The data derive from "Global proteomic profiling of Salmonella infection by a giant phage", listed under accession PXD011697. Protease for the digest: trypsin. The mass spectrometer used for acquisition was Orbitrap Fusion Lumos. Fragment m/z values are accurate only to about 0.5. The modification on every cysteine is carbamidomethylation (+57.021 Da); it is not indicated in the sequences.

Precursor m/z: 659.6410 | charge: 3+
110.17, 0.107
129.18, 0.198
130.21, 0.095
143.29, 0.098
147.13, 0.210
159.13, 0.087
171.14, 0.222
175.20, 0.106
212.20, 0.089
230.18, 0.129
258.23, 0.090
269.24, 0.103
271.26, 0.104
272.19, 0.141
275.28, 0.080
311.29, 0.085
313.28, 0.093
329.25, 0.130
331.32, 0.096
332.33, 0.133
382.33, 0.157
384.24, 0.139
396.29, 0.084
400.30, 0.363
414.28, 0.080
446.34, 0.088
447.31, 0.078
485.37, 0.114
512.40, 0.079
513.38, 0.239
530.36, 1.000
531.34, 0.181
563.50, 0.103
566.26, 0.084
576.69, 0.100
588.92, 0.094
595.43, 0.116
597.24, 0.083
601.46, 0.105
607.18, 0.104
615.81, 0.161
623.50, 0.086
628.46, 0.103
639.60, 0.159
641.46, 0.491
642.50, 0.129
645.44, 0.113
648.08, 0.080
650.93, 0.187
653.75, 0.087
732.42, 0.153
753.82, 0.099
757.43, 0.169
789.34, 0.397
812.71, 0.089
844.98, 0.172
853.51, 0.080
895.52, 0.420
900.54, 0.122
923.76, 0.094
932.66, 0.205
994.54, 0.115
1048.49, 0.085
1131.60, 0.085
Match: LGTQANNM[+15.9949]HVYSDPTGQK, 0.99
Calculated monoisotopic mass: 1975.9058 Da
Precursor mass error: -2.3 ppm
Share of listed intensity explained: 51%
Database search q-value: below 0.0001
Precursor neutral mass: 1975.901 Da
Ion assignments: imm. H at 110.17, y1-H2O at 129.18, y1 at 147.13, b2 at 171.14, y2-NH3 at 258.23, b3 at 272.19, y2 at 275.28, y3 at 332.33, b4 at 400.30, y5-H2O at 512.40, y5-NH3 at 513.38, y5 at 530.36, y5 13C at 531.34, y10²⁺ at 566.26, b11²⁺ at 623.50, y6 at 645.44, precursor-H2O³⁺ at 653.75, y7 at 732.42, y13²⁺ at 753.82, y14²⁺ at 789.34, y15²⁺ at 853.51, y8 at 895.52, y17²⁺ at 932.66, y9 at 994.54, y10 at 1131.60